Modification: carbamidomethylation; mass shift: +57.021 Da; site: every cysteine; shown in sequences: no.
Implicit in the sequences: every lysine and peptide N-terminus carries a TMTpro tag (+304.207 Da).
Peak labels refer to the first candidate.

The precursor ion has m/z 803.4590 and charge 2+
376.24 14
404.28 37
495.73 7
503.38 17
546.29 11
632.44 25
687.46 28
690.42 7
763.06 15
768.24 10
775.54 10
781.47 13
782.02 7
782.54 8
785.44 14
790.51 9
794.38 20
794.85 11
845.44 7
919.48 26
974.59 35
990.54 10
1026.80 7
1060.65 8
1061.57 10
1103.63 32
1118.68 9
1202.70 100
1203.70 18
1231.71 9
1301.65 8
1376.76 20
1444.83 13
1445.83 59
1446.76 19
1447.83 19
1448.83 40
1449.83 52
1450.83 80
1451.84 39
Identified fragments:
376.24 → a(1)
404.28 → b(1)
503.38 → b(2)
632.44 → b(3)
687.46 → y(7)
790.51 → b(5)
794.38 → p-H2O++
919.48 → b(6)
974.59 → y(10)
990.54 → b(7)
1061.57 → b(8)
1103.63 → y(11)
1118.68 → b(9)
1202.70 → y(12)
1203.70 → y(12) iso1
1231.71 → b(10)
ID: VVESAEAAGLTVR 99%
Modified residues: only the fixed ones
Mass error: -1.5 ppm
Intensity explained: 45%
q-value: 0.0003

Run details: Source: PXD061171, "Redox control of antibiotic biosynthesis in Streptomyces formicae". Biological source: Streptomyces formicae. The sample: material: whole-cell biomass; medium: SFM agar; time: 5 days growth. Enzymatic digestion was performed using trypsin. Precursors were fragmented using CID; instrument: Orbitrap Eclipse. Fragment m/z values are accurate only to about 0.5.